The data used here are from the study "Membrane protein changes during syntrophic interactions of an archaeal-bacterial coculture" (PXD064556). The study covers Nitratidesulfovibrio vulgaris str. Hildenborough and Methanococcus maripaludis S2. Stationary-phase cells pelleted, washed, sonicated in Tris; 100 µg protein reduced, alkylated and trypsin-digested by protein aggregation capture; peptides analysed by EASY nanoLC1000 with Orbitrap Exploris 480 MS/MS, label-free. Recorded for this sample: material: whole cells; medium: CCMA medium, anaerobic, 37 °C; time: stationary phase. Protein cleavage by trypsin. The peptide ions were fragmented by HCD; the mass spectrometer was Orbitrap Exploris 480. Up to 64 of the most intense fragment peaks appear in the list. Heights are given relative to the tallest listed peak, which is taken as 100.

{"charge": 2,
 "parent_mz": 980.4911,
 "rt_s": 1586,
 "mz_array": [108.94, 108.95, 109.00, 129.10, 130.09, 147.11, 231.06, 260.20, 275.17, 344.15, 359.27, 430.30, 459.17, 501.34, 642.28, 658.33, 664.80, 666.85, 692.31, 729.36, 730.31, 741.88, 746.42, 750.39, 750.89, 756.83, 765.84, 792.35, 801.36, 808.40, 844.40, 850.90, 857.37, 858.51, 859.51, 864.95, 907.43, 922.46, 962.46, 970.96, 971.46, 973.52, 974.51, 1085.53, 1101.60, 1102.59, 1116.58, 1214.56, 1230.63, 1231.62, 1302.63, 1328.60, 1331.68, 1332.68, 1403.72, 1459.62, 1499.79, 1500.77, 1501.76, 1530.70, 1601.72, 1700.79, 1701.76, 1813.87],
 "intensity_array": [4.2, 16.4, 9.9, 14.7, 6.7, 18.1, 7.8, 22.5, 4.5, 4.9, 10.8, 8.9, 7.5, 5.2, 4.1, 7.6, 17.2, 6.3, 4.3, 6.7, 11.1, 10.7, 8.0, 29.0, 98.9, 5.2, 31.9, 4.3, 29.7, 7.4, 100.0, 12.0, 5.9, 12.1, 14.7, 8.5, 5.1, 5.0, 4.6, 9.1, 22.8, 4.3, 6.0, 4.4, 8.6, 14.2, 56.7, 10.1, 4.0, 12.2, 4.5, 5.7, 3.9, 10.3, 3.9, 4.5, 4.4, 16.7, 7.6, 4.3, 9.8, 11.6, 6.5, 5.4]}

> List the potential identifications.
GRLMAEADPSGEGGMAAVLK (secure)

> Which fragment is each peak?
y_1-H2O at 129.10, y_1-NH3 at 130.09, y_1 at 147.11, y_2 at 260.20, y_3 at 359.27, y_4 at 430.30, y_5 at 501.34, b_6 at 658.33, b_14++ at 664.80, b_7 at 729.36, b_15++ at 730.31, y_8 at 746.42, b_16-H2O++ at 756.83, b_16++ at 765.84, b_17-H2O++ at 792.35, b_17++ at 801.36, b_8 at 844.40, b_18++ at 850.90, b_19++ at 907.43, p-H2O++ at 971.46, y_12 at 1116.58, b_12 at 1214.56, y_13 at 1231.62, y_14 at 1302.63, b_14 at 1328.60, b_15 at 1459.62, b_16 at 1530.70, b_17 at 1601.72, b_18 at 1700.79, b_19 at 1813.87

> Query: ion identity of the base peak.
The ion b_8 accounts for m/z 844.40: the first 8 residues (GRLMAEAD), charge 1+.

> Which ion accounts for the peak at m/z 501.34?
The identity of the m/z 501.34 peak is y_5: the last 5 residues (AAVLK), charge 1+.